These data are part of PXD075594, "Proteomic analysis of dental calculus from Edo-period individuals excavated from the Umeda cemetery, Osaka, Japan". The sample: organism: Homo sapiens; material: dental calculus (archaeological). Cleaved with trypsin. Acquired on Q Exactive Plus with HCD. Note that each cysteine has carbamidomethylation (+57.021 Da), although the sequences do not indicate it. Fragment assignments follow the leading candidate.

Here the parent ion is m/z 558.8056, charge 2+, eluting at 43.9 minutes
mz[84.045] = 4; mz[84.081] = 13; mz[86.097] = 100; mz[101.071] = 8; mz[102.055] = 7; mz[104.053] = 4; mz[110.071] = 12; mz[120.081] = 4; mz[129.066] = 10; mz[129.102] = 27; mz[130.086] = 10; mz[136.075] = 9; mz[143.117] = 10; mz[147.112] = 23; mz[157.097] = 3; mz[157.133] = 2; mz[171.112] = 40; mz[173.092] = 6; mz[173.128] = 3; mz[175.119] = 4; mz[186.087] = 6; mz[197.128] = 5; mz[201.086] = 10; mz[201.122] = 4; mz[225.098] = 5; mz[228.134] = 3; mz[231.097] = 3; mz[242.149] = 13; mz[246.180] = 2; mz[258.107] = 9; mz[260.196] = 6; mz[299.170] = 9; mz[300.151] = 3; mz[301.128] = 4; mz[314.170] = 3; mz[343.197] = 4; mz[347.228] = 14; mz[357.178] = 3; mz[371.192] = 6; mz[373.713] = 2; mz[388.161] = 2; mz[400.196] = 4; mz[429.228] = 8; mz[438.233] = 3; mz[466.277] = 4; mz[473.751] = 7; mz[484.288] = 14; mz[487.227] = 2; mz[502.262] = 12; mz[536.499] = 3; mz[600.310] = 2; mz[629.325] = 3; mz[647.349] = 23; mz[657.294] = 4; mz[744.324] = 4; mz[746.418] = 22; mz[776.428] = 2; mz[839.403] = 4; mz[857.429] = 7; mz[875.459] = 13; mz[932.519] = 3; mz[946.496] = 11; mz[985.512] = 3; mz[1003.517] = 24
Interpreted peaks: 84.045 is imm(E-H2O); 84.081 is imm(K-NH3); 86.097 is imm(L/I); 101.071 is internal GA-CO; 102.055 is imm(E); 110.071 is imm(H); 129.066 is internal GA; 129.102 is y1-H2O; 130.086 is y1-NH3; 136.075 is imm(Y); 143.117 is a2; 147.112 is y1; 171.112 is b2; 173.092 is internal AE-CO; 173.128 is internal SL-CO; 201.086 is internal AE; 201.122 is internal SL; 225.098 is internal HS; 242.149 is b3; 258.107 is internal GAE; 260.196 is y2; 301.128 is internal YH; 343.197 is a4; 347.228 is y3; 357.178 is internal GAEV; 371.192 is b4; 373.713 is y6^2+; 388.161 is internal YHS; 400.196 is internal VYH; 429.228 is y7-H2O^2+; 438.233 is y7^2+; 466.277 is y4-H2O; 473.751 is y8^2+; 484.288 is y4; 487.227 is internal VYHS; 502.262 is y9^2+; 647.349 is y5; 746.418 is y6; 839.403 is b8-H2O; 875.459 is y7; 946.496 is y8; 985.512 is y9-H2O; 1003.517 is y9
Top hit: LGAEVYHSLK (confidence 99%)
Theoretical neutral mass: 1115.5975 Da
Share of listed intensity explained: 87%
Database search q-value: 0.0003
Neutral mass: 1115.597 Da